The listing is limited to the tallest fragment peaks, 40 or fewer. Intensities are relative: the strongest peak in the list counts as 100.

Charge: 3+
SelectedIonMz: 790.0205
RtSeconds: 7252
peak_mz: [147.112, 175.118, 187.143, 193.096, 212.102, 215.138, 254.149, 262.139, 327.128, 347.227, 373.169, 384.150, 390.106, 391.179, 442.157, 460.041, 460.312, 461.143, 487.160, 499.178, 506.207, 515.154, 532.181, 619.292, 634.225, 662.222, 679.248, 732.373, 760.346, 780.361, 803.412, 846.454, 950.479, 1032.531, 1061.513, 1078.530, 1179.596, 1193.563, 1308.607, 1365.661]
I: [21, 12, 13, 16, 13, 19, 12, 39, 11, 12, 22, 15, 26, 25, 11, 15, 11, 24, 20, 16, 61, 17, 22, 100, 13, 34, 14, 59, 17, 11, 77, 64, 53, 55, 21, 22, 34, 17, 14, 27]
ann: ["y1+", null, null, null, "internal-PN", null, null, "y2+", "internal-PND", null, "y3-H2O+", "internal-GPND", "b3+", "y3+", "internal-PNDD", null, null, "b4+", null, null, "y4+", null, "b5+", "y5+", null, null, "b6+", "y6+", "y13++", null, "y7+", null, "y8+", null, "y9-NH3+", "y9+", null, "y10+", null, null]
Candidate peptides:
1. [Carbamidomethyl]-GC[Carbamidomethyl]DAAFIGPNDDQFAILDEDK, probability 40%
2. GC[Carbamidomethyl]D[Carbamidomethyl]AAFIGPNDDQFAILDEDK, probability 30%
The site of the modification is ambiguous.
Precursor neutral mass: 2367.040 Da

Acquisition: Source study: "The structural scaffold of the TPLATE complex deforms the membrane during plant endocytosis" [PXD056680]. The sample is from Arabidopsis thaliana. The peptides come from proteins digested with trypsin.